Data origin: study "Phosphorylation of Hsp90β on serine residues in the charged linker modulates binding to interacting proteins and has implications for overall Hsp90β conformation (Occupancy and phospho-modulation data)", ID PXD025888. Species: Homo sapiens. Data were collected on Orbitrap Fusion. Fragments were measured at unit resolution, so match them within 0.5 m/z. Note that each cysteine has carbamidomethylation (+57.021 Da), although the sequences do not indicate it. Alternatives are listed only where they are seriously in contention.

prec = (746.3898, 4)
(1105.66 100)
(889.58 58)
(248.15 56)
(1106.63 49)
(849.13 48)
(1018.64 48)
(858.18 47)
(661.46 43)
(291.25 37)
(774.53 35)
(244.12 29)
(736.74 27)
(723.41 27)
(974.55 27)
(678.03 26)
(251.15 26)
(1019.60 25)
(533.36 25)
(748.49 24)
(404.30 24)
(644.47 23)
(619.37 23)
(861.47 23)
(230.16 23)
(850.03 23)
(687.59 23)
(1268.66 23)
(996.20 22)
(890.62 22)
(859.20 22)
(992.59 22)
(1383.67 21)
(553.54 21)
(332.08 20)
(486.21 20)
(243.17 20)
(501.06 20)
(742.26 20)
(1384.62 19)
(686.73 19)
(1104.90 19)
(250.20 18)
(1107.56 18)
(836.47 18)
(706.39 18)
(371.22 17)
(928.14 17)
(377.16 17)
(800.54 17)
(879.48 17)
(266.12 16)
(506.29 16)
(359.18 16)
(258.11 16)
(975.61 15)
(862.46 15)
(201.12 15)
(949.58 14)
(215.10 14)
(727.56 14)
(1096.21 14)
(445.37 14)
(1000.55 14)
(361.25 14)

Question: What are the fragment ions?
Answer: 1105.66 = y9; 889.58 = y7; 248.15 = b2-H2O; 1106.63 = y9 13C; 849.13 = b14-H2O^2; 1018.64 = y8; 858.18 = b14^2; 661.46 = y5; 291.25 = y2; 774.53 = y6; 1019.60 = y8 13C; 533.36 = y4; 404.30 = y3; 644.47 = y5-NH3; 619.37 = b5-H2O or y15^3; 861.47 = b7-H2O; 1268.66 = y10; 996.20 = y16^2; 890.62 = y7 13C; 992.59 = b8; 1383.67 = y11; 553.54 = y9^2; 742.26 = parent-H2O^4; 1384.62 = y11 13C; 928.14 = y15^2; 800.54 = b13^2; 879.48 = b7; 266.12 = b2; 506.29 = b4-H2O; 727.56 = b12-H2O^2; 1096.21 = b18-H2O^2; 445.37 = y7^2; 1000.55 = y8-H2O

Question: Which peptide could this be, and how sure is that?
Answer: {"EK(+8.01)EELELLK(+8.01)EDVQDYSEDLQEIK(+8.01)K(+8.01)": 0.99}